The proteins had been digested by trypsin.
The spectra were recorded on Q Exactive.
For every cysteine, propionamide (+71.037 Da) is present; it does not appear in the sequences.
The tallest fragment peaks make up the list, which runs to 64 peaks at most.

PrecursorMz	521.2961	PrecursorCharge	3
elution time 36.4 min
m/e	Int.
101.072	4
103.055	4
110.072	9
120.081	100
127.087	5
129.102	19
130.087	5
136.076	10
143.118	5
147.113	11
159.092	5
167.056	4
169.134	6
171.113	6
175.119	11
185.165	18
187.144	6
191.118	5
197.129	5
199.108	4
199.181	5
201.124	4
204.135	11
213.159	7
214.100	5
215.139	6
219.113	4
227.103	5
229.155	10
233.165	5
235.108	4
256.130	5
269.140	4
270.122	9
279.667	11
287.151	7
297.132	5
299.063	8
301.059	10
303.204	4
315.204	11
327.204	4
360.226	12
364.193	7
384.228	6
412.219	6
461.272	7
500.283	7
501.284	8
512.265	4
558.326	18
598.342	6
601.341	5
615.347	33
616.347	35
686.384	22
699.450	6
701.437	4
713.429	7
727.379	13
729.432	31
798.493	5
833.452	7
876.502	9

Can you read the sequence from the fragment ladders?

The precursor has m/z 521.2961 and charge 3+, which gives a neutral mass of 1560.866 Da.

The y series is read from the C-terminus and starts from water plus a proton (19.018):
y1 147.113: +128.095 = K
y2 204.135: +57.022 = G
y3 303.204: +99.069 = V
y4 360.226: +57.022 = G
y5 461.272: +101.046 = T
y6 558.326: +97.054 = P
y7 615.347: +57.021 = G
y8 686.384: +71.037 = A
y9 833.452: +147.068 = F
Subtract the last y ion from the whole peptide (MH+): 728.42 = a stretch of undetermined residues

Starting from a proton (1.007), the b series reads from the N-terminus:
b 616.347: +615.340 = a stretch of undetermined residues
b 729.432: +113.085 = L/I
b 876.502: +147.070 = F

Sequence with mass gaps: <gap 615.340>LFAGPTGVGK. Each L may be isoleucine.

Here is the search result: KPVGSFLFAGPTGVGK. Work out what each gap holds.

KPVGSF weighs 615.338, for the gap of 615.340.
Total: 1560.866 Da calculated, 1560.866 Da from the precursor.

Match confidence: 99%
Peak identities: y1 at 147.11, y2 at 204.14, y3 at 303.20, y4 at 360.23, y5 at 461.27, y6 at 558.33, y6^2 at 279.67, y7 at 615.35, y8 at 686.38, y9 at 833.45, b6 at 616.35, b7 at 729.43, b8 at 876.50, y1-H2O at 129.10, y1-NH3 at 130.09, b6-H2O at 598.34, a7 at 701.44, internal-PV-CO at 169.13, internal-PT-CO at 171.11, internal-FA-CO at 191.12, internal-PV at 197.13, internal-PT at 199.11, internal-FA at 219.11, internal-SF at 235.11, internal-GPT at 256.13, internal-PTGVG at 412.22, imm F at 120.08